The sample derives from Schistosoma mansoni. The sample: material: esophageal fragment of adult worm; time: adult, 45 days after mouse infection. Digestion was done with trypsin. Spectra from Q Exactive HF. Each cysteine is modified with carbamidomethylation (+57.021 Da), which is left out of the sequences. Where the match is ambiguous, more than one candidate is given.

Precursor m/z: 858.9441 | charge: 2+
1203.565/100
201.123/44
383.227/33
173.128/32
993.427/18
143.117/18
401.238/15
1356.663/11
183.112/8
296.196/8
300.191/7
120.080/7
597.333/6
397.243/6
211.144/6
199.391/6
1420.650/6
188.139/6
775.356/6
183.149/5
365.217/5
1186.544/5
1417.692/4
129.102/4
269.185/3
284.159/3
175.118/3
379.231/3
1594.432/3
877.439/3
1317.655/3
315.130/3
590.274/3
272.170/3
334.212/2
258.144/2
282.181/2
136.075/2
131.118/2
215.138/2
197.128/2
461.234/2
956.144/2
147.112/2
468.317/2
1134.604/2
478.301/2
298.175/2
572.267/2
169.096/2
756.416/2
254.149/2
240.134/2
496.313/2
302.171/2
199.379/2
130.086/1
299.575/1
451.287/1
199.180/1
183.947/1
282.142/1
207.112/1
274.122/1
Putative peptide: SIVTLPISMNAENAEK - firm
Formula: C73H125N19O26S | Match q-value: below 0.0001 | From protein: Ras-associating domain-containing protein (A0A3Q0KQU8) | Protein positions: 209-224 | Species: Schistosoma mansoni | Residues the ladder does not order: S1-I2, P6-I7, S8-M9, N10-A11, N13-E15
Marked peaks: 1203.565 is y11+, 201.123 is b2+, 383.227 is b4-H2O+, 173.128 is a2+, 993.427 is y9+, 401.238 is b4+, 183.112 is b2-H2O+, 300.191 is b3+, 211.144 is int(LP), 775.356 is y7+, 183.149 is int(LP-CO), 1186.544 is y11-NH3+, 1417.692 is y13+, 129.102 is y1-H2O+, 315.130 is int(NAE), 590.274 is y5+, 258.144 is y2-H2O+, 282.181 is b3-H2O+, 215.138 is int(TL), 197.128 is int(TL-H2O), 461.234 is y4+, 147.112 is y1+, 298.175 is int(PIS), 572.267 is y5-H2O+, 496.313 is b5-H2O+, 130.086 is y1-NH3+